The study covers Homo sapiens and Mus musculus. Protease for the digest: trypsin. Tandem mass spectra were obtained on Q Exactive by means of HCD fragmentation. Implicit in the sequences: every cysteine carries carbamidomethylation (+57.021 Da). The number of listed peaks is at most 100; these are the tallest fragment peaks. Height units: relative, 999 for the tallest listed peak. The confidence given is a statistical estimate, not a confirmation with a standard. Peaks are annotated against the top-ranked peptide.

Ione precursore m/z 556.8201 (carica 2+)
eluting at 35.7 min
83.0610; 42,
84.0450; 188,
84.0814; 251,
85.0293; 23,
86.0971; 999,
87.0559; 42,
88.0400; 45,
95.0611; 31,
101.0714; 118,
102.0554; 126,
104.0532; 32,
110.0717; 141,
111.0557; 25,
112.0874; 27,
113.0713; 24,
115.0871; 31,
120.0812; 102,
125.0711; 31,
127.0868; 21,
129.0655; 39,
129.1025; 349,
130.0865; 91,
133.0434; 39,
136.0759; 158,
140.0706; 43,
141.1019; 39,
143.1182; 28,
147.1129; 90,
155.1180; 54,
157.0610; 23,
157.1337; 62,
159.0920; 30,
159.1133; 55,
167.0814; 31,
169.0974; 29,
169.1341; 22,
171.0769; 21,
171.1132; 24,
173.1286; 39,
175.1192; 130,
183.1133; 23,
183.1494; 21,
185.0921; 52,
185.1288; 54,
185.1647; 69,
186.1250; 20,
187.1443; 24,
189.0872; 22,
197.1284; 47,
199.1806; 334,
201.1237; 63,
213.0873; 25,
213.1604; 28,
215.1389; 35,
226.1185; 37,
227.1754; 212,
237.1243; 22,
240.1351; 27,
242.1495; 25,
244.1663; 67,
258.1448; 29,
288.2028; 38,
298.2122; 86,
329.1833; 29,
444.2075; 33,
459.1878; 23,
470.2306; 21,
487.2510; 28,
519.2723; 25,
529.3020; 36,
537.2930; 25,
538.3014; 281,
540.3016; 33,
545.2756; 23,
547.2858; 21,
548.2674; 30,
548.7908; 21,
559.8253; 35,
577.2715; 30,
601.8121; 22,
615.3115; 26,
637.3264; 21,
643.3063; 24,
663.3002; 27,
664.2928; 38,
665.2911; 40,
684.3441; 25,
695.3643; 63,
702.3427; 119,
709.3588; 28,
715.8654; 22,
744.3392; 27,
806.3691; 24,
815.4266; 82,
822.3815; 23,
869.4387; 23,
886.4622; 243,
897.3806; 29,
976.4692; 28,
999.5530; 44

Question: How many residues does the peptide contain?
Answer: The peptide is 10 residues long.

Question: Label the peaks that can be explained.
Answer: 84.05: Imm-E-H2O | 84.08: Imm-K-NH3 | 86.10: Imm-L/I | 87.06: Imm-N | 101.07: Imm-Q | 102.06: Imm-E | 129.10: y1-H2O | 130.09: y1-NH3 | 147.11: y1 | 199.18: a2 | 227.18: b2 | 244.17: y2 | 298.21: b3 | 329.18: internal-LSQ | 487.25: y4 | 615.31: y5 | 702.34: y6 | 815.43: y7 | 869.44: y8-NH3 | 886.46: y8 | 999.55: y9

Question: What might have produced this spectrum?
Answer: ILALSQNEPK (0.99)